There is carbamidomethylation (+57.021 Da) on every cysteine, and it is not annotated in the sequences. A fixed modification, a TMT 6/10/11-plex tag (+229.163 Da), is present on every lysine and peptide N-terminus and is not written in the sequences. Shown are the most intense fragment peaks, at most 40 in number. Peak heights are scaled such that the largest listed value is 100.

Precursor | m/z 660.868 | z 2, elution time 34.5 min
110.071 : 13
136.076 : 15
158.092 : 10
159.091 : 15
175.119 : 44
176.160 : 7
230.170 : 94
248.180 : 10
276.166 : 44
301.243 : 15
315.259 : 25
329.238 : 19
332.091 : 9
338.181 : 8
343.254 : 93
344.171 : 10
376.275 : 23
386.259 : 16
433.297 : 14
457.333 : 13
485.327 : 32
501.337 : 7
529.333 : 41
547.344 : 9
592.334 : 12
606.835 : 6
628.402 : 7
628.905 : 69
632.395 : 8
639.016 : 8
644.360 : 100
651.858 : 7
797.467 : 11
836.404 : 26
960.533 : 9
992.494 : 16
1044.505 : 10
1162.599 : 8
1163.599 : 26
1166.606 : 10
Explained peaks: 175.119 (y1); 836.404 (y7); 992.494 (y9); 329.238 (b1); 386.259 (b2); 485.327 (b3); 797.467 (b7); 960.533 (b8); 158.092 (y1-NH3); 344.171 (y2-NH3); 301.243 (a1); 457.333 (a3); 651.858 (prec-H2O++); 136.076 (immonium Y); 159.091 (immonium W); 230.170 (tag ion)
Peptide: VGVPSAGYWR (99%)
Calculated mass: 1319.7189 Da; Bond coverage: 6 of 9; Measured neutral mass: 1319.721 Da; Order not shown by the fragments: P4-G7

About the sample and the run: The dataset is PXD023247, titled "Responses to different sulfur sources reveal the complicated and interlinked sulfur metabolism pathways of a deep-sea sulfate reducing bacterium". Sample: Oceanidesulfovibrio marinus. Conditions of this sample: run type: fraction series; strain: CS1; material: cells. The peptides result from digestion with trypsin. Acquired on Q Exactive Plus with HCD.